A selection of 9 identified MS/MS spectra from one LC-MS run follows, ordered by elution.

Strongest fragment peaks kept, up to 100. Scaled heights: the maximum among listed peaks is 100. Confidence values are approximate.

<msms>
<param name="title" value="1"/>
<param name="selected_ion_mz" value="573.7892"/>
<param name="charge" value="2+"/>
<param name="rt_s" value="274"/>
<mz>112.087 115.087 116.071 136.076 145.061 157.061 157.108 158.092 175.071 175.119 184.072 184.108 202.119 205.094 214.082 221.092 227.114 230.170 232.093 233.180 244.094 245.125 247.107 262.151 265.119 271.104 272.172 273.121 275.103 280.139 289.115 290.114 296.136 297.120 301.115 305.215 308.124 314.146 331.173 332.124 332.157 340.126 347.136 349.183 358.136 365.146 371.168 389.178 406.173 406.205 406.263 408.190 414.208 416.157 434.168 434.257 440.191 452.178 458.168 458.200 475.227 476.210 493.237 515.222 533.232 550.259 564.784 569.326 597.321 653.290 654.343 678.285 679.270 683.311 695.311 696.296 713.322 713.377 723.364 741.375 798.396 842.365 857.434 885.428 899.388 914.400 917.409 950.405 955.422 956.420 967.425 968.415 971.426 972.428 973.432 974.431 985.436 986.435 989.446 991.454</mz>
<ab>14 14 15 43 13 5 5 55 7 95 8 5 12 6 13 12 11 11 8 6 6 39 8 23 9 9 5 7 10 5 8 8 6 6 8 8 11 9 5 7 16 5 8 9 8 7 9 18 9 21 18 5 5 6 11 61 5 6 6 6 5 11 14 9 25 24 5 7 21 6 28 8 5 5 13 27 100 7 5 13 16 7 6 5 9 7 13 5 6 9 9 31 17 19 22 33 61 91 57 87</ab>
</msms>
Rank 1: [TMTpro]-EYGSGSSR
ID confidence: 0.99
Could also be: none
PTMs: a TMTpro tag on the N-terminus; Monoisotopic mass: 1145.5638 Da; Protein match: Cytoplasmic aconitate hydratase (Aco1, P28271); Protein positions: 773-780
Labelled peaks: imm(R-NH3) 112.087, imm(Y) 136.076, internal GS 145.061, internal SS-H2O 157.061, y1-H2O 157.108, y1-NH3 158.092, internal SS 175.071, y1 175.119, internal SGS-H2O 214.082, internal YG 221.092, internal SGS 232.093, y2-NH3 245.125, y2 262.151, internal GSGS 289.115, internal YGS-H2O 290.114, intact tag 305.215, internal YGS 308.124, y3-H2O 331.173, y3-NH3 332.157, y3 349.183, internal YGSG 365.146, y4-NH3 389.178, y4 406.205, a1 406.263, b1 434.257, y5-H2O 475.227, y5-NH3 476.210, y5 493.237, y6-NH3 533.232, y6 550.259, prec-H2O++ 564.784, a2 569.326, b2 597.321, b3 654.343, y7-H2O 695.311, y7-NH3 696.296, y7 713.322, a4 713.377, b4-H2O 723.364, b4 741.375, b5 798.396, a6 857.434, b6 885.428

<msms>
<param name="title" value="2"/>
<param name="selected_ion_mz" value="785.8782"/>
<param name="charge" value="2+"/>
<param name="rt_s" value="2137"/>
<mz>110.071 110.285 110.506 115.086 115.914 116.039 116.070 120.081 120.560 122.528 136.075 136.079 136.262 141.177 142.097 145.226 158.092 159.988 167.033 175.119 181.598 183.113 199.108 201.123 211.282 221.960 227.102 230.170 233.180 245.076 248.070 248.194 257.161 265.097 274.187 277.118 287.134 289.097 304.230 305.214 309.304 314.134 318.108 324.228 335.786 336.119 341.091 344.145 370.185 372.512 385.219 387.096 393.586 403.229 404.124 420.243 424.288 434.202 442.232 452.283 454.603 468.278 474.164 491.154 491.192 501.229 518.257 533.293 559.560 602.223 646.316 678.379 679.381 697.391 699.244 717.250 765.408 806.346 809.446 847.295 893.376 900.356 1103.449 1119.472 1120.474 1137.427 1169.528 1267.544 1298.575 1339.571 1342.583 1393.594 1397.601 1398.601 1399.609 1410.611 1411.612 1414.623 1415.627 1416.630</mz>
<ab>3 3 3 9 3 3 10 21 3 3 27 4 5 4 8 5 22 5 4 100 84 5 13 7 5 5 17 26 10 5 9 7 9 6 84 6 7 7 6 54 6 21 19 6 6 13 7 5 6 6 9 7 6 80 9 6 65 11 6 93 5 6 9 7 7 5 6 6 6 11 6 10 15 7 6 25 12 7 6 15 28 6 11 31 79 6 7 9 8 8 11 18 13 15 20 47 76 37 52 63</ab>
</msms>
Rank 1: [TMTpro]-FPESC[Carbamidomethyl]QDEVR
ID confidence: 0.99
Could also be: none
PTMs: a TMTpro tag on the N-terminus and carbamidomethylation on C5; Monoisotopic mass: 1569.7418 Da; Protein match: Clustered mitochondria protein homolog (Cluh, Q5SW19); Protein positions: 730-739
Labelled peaks: imm(F) 120.081, y1-NH3 158.092, y1 175.119, y2-NH3 257.161, y2 274.187, intact tag 305.214, internal PES 314.134, internal DEV 344.145, y3-H2O 385.219, y3 403.229, internal C[Carbamidomethyl]QD 404.124, a1 424.288, b1 452.283, internal PESC[Carbamidomethyl] 474.164, internal SC[Carbamidomethyl]QD 491.154, y4-NH3 501.229, y4 518.257, internal PESC[Carbamidomethyl]Q 602.223, y5 646.316, b3 678.379, internal PESC[Carbamidomethyl]QD 717.250, b4 765.408, y6 806.346, y7 893.376, y9 1119.472

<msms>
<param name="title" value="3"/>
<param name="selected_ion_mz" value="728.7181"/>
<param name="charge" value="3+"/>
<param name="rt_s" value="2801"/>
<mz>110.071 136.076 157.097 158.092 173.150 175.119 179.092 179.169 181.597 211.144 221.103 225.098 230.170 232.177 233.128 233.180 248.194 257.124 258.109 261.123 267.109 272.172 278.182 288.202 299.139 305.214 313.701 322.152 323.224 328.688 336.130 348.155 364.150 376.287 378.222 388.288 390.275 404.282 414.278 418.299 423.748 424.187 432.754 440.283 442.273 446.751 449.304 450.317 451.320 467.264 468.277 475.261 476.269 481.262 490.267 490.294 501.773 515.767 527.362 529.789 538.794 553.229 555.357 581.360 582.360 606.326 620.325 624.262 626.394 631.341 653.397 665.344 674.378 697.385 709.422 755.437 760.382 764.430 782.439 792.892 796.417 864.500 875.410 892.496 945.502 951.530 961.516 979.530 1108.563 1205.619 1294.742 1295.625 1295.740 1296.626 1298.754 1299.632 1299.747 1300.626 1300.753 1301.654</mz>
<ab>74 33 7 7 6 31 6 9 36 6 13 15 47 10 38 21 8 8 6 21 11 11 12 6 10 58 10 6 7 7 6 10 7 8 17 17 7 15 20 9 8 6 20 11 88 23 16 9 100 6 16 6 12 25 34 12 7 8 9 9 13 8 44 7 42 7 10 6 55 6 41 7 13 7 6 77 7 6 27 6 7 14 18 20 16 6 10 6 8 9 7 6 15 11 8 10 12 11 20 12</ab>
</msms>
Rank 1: [TMTpro]-HLAEHSPYYEAMK[TMTpro]
ID confidence: 0.99
Could also be: none
PTMs: a TMTpro tag on the N-terminus and a TMTpro tag on K13; Monoisotopic mass: 2183.1331 Da; Protein match: Heat shock protein 75 kDa, mitochondrial (Trap1, Q9CQN1); Protein positions: 508-520
Labelled peaks: imm(H) 110.071, imm(Y) 136.076, internal HS 225.098, internal PY-CO 233.128, internal PY 261.123, internal EH 267.109, b2++ 278.182, intact tag 305.214, b3++ 313.701, internal HSP 322.152, internal SPY 348.155, internal YEA 364.150, b4++ 378.222, a1 414.278, internal PYY 424.187, b1 442.273, b5++ 446.751, y1 451.320, b6-H2O++ 481.262, b6++ 490.267, a2 527.362, b7-H2O++ 529.789, b7++ 538.794, internal PYYE 553.229, b2 555.357, y2 582.360, b8++ 620.325, internal PYYEA 624.262, b3 626.394, y3 653.397, b4 755.437, y4-H2O 764.430, y4 782.439, b11-H2O++ 792.892, a5 864.500, b5 892.496, y5 945.502, a6 951.530, b6-H2O 961.516, b6 979.530, y6 1108.563, y7 1205.619

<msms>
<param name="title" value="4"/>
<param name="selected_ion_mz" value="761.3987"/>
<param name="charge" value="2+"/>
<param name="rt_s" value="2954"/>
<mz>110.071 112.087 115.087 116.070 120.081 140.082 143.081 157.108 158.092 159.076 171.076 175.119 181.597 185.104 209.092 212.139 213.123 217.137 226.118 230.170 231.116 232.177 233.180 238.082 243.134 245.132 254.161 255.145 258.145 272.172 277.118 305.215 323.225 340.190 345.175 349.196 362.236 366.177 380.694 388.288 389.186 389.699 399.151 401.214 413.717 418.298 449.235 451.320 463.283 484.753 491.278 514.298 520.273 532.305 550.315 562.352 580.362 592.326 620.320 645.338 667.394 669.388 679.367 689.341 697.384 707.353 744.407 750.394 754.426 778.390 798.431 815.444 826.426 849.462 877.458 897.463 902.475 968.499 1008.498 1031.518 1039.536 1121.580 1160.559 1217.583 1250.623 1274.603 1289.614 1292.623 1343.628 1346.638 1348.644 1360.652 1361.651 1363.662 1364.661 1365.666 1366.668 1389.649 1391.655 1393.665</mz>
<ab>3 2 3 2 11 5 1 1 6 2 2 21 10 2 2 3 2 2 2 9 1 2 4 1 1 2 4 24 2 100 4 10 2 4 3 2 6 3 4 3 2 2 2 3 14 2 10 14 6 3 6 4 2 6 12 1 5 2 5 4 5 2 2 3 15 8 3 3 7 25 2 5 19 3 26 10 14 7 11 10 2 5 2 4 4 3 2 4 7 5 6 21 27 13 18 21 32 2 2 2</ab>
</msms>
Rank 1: [TMTpro]-GEESAVMLEPR
ID confidence: 0.99
Could also be: none
PTMs: a TMTpro tag on the N-terminus; Monoisotopic mass: 1520.7829 Da; Protein match: Carboxypeptidase Q (Cpq, Q9WVJ3); Protein positions: 114-124
Labelled peaks: imm(R-NH3) 112.087, y1-H2O 157.108, y1-NH3 158.092, internal SA 159.076, y1 175.119, internal ML-CO 217.137, internal VM 231.116, internal LE 243.134, internal ML 245.132, y2-H2O 254.161, y2-NH3 255.145, internal SAV 258.145, y2 272.172, intact tag 305.215, b1 362.236, internal SAVM 389.186, y3 401.214, a2 463.283, b2 491.278, y4 514.298, a3 592.326, b3 620.320, y5 645.338, b4-H2O 689.341, b4 707.353, y6 744.407, a5 750.394, b5 778.390, y7 815.444, a6 849.462, b6 877.458, y8 902.475, b7 1008.498, y9 1031.518, b8 1121.580, y10 1160.559, b9 1250.623

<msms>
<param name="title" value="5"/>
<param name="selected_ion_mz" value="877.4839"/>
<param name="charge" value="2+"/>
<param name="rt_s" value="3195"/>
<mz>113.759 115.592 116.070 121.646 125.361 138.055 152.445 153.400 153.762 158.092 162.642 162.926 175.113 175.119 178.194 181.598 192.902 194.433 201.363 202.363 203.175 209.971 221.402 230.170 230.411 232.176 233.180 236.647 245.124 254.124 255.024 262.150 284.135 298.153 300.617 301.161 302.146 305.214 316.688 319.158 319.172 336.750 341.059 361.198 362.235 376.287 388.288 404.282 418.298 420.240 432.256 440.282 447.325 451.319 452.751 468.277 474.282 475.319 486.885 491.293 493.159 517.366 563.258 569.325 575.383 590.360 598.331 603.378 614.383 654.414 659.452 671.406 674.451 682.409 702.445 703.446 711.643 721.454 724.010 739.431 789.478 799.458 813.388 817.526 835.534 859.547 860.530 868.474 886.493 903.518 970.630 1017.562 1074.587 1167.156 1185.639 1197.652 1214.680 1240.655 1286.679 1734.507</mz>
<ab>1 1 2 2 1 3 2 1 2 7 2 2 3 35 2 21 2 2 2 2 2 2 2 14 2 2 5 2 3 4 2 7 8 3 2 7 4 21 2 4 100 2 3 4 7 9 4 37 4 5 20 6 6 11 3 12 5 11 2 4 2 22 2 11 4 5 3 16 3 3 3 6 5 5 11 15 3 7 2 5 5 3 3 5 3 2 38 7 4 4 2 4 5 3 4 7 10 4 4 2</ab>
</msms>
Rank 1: [TMTpro]-YTLGESQGYK[TMTpro]
ID confidence: 0.90
Could also be: none
PTMs: a TMTpro tag on the N-terminus and a TMTpro tag on K10; Monoisotopic mass: 1752.9543 Da; Protein match: Leukotriene A-4 hydrolase (Lta4h, P24527); Protein positions: 74-83
Labelled peaks: intact tag 305.214, a1 440.282, y1 451.319, b1 468.277, b2 569.325, y2 614.383, a3 654.414, y3 671.406, b3 682.409, b4 739.431, y4 799.458, b5 868.474, y5 886.493, y8 1185.639, y9 1286.679

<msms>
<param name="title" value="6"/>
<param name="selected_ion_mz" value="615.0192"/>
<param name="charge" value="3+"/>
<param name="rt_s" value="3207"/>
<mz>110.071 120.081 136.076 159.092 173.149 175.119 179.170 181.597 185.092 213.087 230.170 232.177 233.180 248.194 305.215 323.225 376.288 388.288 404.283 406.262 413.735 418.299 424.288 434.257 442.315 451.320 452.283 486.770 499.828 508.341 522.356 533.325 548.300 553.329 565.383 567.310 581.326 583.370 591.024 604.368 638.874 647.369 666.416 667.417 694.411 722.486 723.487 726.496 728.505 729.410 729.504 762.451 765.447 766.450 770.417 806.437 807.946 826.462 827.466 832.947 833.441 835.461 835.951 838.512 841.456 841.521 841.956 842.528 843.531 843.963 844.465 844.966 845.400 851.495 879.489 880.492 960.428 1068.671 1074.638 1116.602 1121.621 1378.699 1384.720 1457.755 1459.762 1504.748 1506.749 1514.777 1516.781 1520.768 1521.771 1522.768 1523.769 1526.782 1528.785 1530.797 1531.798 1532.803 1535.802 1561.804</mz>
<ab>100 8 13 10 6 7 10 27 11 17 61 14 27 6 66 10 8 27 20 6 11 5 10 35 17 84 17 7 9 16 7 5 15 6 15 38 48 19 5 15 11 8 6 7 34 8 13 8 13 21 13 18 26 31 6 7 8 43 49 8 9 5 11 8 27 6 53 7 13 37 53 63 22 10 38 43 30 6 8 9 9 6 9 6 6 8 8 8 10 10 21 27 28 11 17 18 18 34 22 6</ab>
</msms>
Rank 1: [TMTpro]-FDYDDK[TMTpro]K[TMTpro]
ID confidence: 0.90
Could also be: none
PTMs: a TMTpro tag on the N-terminus, a TMTpro tag on K6 and a TMTpro tag on K7; Monoisotopic mass: 1842.0345 Da; Protein match: Cytochrome P450 2E1 (Cyp2e1, Q05421); Protein positions: 189-195
Labelled peaks: imm(F) 120.081, imm(Y) 136.076, intact tag 305.215, a1 424.288, y2++ 442.315, y1 451.320, b1 452.283, y3++ 499.828, b2 567.310, y5++ 638.874, b4 845.400, b5 960.428
Likely co-fragmented peptide: [TMTpro]-EFIANHPDYK[TMTpro] (3+), giving b2 581.326, b3 694.411, y3 729.410, b4 765.447, y4 826.462, b5 879.489

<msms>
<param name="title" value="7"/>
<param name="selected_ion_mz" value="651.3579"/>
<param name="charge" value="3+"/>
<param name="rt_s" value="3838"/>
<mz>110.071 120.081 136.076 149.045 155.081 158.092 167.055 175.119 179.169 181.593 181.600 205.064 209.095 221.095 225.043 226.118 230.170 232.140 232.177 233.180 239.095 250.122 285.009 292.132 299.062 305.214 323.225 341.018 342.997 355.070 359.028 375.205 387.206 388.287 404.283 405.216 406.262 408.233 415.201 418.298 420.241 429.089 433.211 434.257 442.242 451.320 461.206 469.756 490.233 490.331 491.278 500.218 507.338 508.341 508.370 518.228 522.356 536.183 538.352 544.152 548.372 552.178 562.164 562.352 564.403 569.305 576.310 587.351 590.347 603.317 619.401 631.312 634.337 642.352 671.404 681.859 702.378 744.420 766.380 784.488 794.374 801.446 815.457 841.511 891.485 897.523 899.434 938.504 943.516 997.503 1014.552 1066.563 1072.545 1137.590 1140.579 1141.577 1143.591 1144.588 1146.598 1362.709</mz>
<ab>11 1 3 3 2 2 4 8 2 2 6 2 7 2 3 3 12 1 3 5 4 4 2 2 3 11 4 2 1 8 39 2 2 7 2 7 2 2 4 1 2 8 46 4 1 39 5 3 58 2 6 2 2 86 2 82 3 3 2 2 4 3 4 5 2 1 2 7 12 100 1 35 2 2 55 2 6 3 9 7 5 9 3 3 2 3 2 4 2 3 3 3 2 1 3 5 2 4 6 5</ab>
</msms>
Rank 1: [TMTpro]-EGVPGAAGAHVDGELLR
ID confidence: 0.90
Could also be: none
PTMs: a TMTpro tag on the N-terminus; Monoisotopic mass: 1951.0448 Da; Protein match: GRIP1-associated protein 1 (Gripap1, Q8VD04); Protein positions: 119-135
Labelled peaks: imm(H) 110.071, y1-NH3 158.092, y1 175.119, intact tag 305.214, a1 406.262, b1 434.257, y8++ 469.756, b2 491.278, a3 562.352, y11++ 569.305, b10++ 576.310, y5 587.351, b3 590.347, y14++ 681.859, y6 702.378, b5 744.420, y7 801.446, b6 815.457, y8 938.504, b8 943.516, b9 1014.552, y10 1066.563, y11 1137.590, y14 1362.709

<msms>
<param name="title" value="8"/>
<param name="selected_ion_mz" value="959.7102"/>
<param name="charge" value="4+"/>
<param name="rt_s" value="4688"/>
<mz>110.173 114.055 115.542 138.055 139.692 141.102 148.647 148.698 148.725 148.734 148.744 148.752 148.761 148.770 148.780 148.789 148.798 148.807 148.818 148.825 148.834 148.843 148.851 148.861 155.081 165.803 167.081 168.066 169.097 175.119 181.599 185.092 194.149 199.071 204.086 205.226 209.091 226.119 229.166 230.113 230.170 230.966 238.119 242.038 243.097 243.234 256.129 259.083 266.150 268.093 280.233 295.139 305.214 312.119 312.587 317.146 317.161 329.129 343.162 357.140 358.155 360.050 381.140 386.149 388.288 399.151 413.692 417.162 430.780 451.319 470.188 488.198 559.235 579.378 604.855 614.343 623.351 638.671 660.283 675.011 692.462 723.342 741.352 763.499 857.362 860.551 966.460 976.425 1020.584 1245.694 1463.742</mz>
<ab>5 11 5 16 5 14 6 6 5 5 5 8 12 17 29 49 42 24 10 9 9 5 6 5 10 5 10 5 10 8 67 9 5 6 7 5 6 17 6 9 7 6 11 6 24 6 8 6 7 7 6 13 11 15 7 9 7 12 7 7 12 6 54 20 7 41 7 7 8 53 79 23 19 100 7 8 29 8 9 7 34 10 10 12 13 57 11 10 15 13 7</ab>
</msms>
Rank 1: [Acetyl]-AESSAATQSPSVSSSSSGAEPSALGGGGGSPGAC[Carbamidomethyl]PALGAK[TMTpro]
ID confidence: 0.90
Could also be: none
PTMs: acetylation on the N-terminus, carbamidomethylation on C34 and a TMTpro tag on K40; Monoisotopic mass: 3834.8139 Da; Protein match: Reticulon-3 (Rtn3, Q9ES97); Protein positions: 2-41
Labelled peaks: b1 114.055, internal PA-CO 141.102, internal PG 155.081, internal SP-H2O 167.081, internal PA 169.097, internal SP 185.092, internal PGA 226.119, internal TQ 230.113, internal PSA-H2O 238.119, b2 243.097, internal PSA 256.129, intact tag 305.214, b3-H2O 312.119, internal TQS 317.146, internal AC[Carbamidomethyl]P 329.129, internal PGAC[Carbamidomethyl] 386.149, b4-H2O 399.151, b4 417.162, y6++ 430.780, y1 451.319, b5-H2O 470.188, b5 488.198, b6 559.235, y3 579.378, y10++ 623.351, b7 660.283, y4 692.462, y5 763.499, b9-H2O 857.362, y6 860.551, y7 1020.584, y10 1245.694

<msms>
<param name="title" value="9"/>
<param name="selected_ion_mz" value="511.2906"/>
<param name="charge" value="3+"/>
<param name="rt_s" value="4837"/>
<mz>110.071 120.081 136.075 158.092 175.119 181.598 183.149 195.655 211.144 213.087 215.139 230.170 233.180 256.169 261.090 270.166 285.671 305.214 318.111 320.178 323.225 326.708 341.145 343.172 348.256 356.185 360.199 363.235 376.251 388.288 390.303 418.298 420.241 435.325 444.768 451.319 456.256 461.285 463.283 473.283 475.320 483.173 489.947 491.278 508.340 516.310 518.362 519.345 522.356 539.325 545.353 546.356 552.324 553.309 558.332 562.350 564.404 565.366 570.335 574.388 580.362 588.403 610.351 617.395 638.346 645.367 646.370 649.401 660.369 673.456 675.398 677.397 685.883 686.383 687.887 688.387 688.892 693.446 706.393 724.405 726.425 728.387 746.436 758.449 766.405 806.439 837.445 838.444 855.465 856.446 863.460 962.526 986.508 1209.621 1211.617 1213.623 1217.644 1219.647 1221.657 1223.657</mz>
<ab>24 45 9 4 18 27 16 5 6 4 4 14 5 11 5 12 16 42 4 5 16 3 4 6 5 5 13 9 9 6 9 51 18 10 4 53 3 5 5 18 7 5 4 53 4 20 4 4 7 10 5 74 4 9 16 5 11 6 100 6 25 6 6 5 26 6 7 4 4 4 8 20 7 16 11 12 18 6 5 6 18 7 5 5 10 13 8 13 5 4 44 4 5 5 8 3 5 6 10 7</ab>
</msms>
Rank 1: [TMTpro]-LQMEGVPLGQR
ID confidence: 0.99
Could also be: none
PTMs: a TMTpro tag on the N-terminus; Monoisotopic mass: 1530.8513 Da; Protein match: Tetratricopeptide repeat protein 38 (Ttc38, A3KMP2); Protein positions: 298-308
Labelled peaks: y1-NH3 158.092, y1 175.119, y5++ 285.671, intact tag 305.214, internal MEG 318.111, y3-NH3 343.172, y3 360.199, a1 390.303, b1 418.298, y4-NH3 456.256, y4 473.283, a2 518.362, b2 546.356, y5-NH3 553.309, y5 570.335, a3 649.401, b3-NH3 660.369, b3 677.397, y7 726.425, b4 806.439, y8-NH3 838.444, y8 855.465, b5 863.460, b6 962.526, y9 986.508

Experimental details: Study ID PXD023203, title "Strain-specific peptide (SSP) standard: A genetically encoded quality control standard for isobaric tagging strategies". Biological source: Mus musculus. A TMTpro 16-plex reference sample built from liver proteomes of eight genetically divergent mouse strains serves as a standard to measure reporter-ion interference, using peptides carrying strain-specific missense variants. The same mixed standard was injected in triplicate with three acquisition methods (high-resolution MS2, SPS-MS3, real-time-search MS3), each with and without FAIMS ion mobility. Sample details: material: liver; mixed channels: liver from 8 mouse strains (129S1/SvImJ, A/J, C57BL/6J, CAST/EiJ, NOD/ShiLtJ, NZO/HlLtJ, PWK/PhJ, WSB/EiJ). Digest: trypsin. MS/MS on Orbitrap Eclipse, fragmentation by HCD.